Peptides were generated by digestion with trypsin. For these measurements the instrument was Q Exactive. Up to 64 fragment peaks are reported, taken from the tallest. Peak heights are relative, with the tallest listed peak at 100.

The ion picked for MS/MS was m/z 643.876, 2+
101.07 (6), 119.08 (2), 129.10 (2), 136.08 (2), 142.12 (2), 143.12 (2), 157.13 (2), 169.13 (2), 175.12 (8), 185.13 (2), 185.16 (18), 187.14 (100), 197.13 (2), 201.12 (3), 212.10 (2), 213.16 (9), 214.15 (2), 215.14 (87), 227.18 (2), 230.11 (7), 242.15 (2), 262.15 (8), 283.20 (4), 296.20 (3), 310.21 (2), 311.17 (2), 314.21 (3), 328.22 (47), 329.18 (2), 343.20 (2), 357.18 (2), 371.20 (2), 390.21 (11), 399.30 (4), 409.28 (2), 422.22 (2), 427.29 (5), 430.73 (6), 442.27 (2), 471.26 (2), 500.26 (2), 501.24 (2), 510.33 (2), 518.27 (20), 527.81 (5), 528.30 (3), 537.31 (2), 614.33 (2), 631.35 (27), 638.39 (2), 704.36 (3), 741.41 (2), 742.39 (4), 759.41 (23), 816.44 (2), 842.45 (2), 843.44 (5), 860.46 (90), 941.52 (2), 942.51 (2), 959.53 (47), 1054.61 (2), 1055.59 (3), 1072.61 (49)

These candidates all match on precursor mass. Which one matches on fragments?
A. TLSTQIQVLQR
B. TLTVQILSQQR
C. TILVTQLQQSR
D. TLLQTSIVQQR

C, i.e. TILVTQLQQSR. For the b and y ions, the match counts are 3 for A, 5 for B, 13 for C and 5 for D.

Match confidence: 99%
Assignments:
y1: 175.12
y2: 262.15
y3: 390.21
y4: 518.27
y5: 631.35
y6: 759.41
y7: 860.46
y7++: 430.73
y8: 959.53
y9: 1072.61
b2: 215.14
b3: 328.22
b4: 427.29
y4-H2O: 500.26
y4-NH3: 501.24
y5-NH3: 614.33
y6-H2O: 741.41
y6-NH3: 742.39
y7-H2O: 842.45
y7-NH3: 843.44
y7-NH3++: 422.22
y8-H2O: 941.52
y8-H2O++: 471.26
y9-H2O: 1054.61
y9-NH3: 1055.59
y9-H2O++: 527.81
y9-NH3++: 528.30
b2-H2O: 197.13
b3-H2O: 310.21
b4-H2O: 409.28
b5-H2O: 510.33
b6-H2O: 638.39
a2: 187.14
a4: 399.30
int(LV-CO): 185.16
int(VT): 201.12
int(TQ-H2O): 212.10
int(LV): 213.16
int(QL-CO): 214.15
int(IL): 227.18
int(TQ): 230.11
int(QL): 242.15
int(LVT-H2O): 296.20
int(VTQ-H2O): 311.17
int(LVT): 314.21
int(VTQ): 329.18
int(TQL): 343.20
int(LVTQ): 442.27
immonium Q: 101.07